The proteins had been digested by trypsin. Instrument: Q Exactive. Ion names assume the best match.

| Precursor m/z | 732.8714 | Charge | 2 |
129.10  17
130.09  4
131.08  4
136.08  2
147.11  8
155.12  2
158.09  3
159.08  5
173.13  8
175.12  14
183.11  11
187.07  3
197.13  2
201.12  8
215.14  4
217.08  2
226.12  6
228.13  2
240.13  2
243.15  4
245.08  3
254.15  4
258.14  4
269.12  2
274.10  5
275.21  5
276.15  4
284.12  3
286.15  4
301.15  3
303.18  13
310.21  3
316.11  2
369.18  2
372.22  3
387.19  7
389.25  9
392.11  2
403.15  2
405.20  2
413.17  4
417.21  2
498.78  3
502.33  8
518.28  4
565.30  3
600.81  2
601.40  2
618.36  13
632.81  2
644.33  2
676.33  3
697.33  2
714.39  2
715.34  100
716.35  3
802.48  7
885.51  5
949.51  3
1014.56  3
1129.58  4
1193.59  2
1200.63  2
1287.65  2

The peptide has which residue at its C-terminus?
K, that is, lysine.

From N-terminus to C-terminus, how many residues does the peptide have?
The peptide has 13 residues.

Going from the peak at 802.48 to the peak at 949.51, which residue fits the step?
Here the gap is 147.03, a match for methionine (M) with oxidation with its residue mass of 147.04.

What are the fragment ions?
| m/z | ion |
|---|---|
| 147.11 | y1 +K |
| 275.21 | y2 +K |
| 389.25 | y3 +N |
| 502.33 | y4 +L |
| 601.40 | y5 +V |
| 802.48 | y7 +SN |
| 949.51 | y8 +M(ox) |
| 1193.59 | y10 +DE |
| 632.81 | y11++ +A |
| 676.33 | y12++ +S |
| 201.12 | b2 +LS |
| 387.19 | b4 +AD |
| 129.10 | y1-H2O |
| 130.09 | y1-NH3 |
| 372.22 | y3-NH3 |
| 885.51 | y8-CH4SO |
| 1014.56 | y9-CH4SO |
| 1129.58 | y10-CH4SO |
| 600.81 | y11-CH4SO++ |
| 1287.65 | y12-CH4SO |
| 644.33 | y12-CH4SO++ |
| 183.11 | b2-H2O |
| 254.15 | b3-H2O |
| 369.18 | b4-H2O |
| 173.13 | a2 |
| 274.10 | internal-SAD |
| 301.15 | internal-SNV |
| 316.11 | internal-ADE |
| 392.11 | internal-DEM(ox) |
| 403.15 | internal-SADE |

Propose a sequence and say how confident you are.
{"LSADEM(ox)SNVLNKK": "99%"}

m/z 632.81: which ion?
What appears at m/z 632.81 is y11++, namely the last 11 residues (ADEMSNVLNKK), charge 2+.

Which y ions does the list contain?
y1, y2, y3, y4, y5, y7, y8, y10, y11 and y12.

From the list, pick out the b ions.
b2 and b4.

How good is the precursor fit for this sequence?
From the calculated m/z, 732.8718, an error of -0.5 ppm follows.